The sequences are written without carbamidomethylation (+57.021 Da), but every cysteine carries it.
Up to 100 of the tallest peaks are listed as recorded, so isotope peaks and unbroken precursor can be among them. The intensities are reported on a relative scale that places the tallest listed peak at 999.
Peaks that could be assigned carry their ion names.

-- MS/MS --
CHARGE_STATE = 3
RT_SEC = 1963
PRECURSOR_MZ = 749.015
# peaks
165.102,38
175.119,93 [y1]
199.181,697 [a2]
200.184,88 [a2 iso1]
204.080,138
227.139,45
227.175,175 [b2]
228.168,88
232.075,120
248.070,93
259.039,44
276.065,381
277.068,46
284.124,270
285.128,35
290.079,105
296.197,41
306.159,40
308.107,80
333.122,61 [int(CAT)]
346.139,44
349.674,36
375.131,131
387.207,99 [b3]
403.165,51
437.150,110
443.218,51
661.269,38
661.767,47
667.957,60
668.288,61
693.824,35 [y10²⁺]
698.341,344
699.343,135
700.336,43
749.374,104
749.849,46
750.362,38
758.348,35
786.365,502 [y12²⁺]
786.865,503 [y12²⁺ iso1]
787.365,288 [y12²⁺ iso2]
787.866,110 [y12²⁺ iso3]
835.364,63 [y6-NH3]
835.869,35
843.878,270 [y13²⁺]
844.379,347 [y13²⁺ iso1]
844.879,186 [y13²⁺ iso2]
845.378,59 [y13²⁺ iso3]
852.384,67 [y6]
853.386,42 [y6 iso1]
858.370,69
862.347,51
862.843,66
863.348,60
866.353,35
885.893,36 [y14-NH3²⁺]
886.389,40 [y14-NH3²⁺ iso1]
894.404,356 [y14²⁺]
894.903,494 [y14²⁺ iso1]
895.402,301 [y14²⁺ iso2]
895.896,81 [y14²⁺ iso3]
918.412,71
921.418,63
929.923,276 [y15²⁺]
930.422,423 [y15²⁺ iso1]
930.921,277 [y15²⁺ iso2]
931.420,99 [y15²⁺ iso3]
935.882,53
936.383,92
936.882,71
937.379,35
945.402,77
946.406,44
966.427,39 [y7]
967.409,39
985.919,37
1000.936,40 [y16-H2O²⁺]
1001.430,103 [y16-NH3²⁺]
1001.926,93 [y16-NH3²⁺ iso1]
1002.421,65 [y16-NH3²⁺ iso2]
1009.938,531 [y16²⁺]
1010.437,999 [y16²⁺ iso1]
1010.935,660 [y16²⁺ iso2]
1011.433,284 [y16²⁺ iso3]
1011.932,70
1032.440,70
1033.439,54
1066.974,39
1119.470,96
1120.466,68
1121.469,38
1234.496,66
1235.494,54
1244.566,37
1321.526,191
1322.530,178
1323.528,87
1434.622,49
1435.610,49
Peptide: LICATN(deam)GQTYRNPCIFCR
Certainty: 99%
Modified residues: deamidation on N6; Monoisotopic mass: 2244.0238 Da; Cleavages seen: 9 of 17; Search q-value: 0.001; From protein: Kazal-like domain-containing protein (LOC102149479, A0A9L0S0X5); Location: 51-68; Organism: Equus caballus; Observed mass: 2244.023 Da; Stretches of unproven order: G7-Q8, T9-R11, P13-C17

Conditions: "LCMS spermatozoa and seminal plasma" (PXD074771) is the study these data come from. In terms of species, the sample is from Equus caballus. Recorded for this sample: material: seminal plasma. The protease used was trypsin. Peptides were fragmented with HCD and the spectra were recorded on Q Exactive HF.